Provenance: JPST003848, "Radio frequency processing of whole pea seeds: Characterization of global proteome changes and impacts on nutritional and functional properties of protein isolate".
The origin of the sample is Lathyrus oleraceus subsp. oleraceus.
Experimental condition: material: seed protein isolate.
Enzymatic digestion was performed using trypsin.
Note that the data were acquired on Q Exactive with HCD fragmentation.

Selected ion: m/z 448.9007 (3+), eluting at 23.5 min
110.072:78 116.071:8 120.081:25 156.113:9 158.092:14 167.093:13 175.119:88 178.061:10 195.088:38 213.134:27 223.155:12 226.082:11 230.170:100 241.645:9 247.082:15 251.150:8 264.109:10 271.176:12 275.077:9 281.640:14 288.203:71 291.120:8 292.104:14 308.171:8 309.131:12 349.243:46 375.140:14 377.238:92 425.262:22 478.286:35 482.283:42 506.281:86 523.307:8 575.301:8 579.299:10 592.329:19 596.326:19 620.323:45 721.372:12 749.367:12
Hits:
- (+229.16)-FENENGHIR - very strong
Mods: a TMT 6/10/11-plex tag on the N-terminus
Elemental formula: C55[13C]4H90N17[15N]O18
Calculated mass: 1343.6785 Da
Precursor error: +1.3 ppm
Bond coverage: 8 of 8
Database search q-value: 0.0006
Neutral mass: 1343.680 Da
Stretches of unproven order: none
Ions assigned: immonium H at 110.072 | immonium F at 120.081 | y1-NH3 at 158.092 | int. GH-CO at 167.093 | y1 at 175.119 | int. GH at 195.088 | y3++ at 213.134 | int. HI-CO at 223.155 | whole tag at 230.170 | y4++ at 241.645 | int. HI at 251.150 | y2-NH3 at 271.176 | y2 at 288.203 | int. GHI at 308.171 | int. NGH at 309.131 | a1 at 349.243 | b1 at 377.238 | y3 at 425.262 | a2 at 478.286 | y4 at 482.283 | b2 at 506.281 | y5-NH3 at 579.299 | a3 at 592.329 | y5 at 596.326 | b3 at 620.323 | a4 at 721.372 | b4 at 749.367